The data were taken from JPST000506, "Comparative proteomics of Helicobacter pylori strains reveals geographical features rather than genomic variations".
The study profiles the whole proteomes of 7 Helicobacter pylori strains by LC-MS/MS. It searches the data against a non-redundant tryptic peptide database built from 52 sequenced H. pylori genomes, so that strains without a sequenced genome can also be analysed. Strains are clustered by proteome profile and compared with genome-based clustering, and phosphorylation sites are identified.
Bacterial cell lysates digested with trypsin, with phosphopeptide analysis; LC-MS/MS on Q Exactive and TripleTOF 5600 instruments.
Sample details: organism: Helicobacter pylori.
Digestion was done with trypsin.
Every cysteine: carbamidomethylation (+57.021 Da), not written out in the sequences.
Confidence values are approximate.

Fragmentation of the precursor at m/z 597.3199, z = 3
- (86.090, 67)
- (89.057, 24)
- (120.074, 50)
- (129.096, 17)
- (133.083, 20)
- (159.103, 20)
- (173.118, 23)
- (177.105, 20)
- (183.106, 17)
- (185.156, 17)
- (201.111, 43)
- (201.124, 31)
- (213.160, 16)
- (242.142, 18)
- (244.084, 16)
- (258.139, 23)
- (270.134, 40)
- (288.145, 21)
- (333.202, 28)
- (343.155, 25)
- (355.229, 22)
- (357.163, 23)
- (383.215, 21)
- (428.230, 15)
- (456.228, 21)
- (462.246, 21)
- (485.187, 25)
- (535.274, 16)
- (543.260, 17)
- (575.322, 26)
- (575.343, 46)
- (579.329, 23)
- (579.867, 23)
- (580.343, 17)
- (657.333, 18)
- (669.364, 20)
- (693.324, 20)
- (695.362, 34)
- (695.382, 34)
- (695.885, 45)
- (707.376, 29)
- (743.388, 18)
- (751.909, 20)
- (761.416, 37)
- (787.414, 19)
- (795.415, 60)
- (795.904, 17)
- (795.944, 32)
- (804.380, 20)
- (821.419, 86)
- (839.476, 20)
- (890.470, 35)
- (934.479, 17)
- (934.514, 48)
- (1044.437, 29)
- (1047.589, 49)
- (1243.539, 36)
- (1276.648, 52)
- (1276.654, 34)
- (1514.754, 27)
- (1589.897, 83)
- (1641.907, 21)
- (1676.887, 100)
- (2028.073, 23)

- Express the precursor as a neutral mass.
  Result 1788.938 Da; calc: (m/z − 1.00728) × 3.

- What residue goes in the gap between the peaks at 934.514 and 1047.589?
  Delta = 113.075; match: leucine or isoleucine (L/I) (residue mass 113.084).

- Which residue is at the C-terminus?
  Lysine, written K.

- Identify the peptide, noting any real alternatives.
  {"LSSLLNDLINQFREK": "99%"}

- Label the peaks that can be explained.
  - 183.106: b2-18
- 201.124: b2
- 258.139: y2-18
- 270.134: b3-18
- 288.145: b3
- 343.155: int(LND)
- 383.215: b4-18
- 579.329: y4
- 695.382: y11^2
- 695.885: y11^2+i
- 707.376: y5
- 743.388: b7
- 751.909: y12^2
- 795.415: y13^2
- 795.904: y13^2+i
- 804.380: y6-17
- 821.419: y6
- 839.476: b8-17
- 934.514: y7
- 1047.589: y8
- 1276.654: y10
- 1589.897: y13
- 1676.887: y14

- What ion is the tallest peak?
  m/z 1676.887 is assigned as y14, that is, the last 14 residues (SSLLNDLINQFREK), charge 1+.

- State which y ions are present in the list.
  y4, y5, y6, y7, y8, y10, y11, y12, y13 and y14.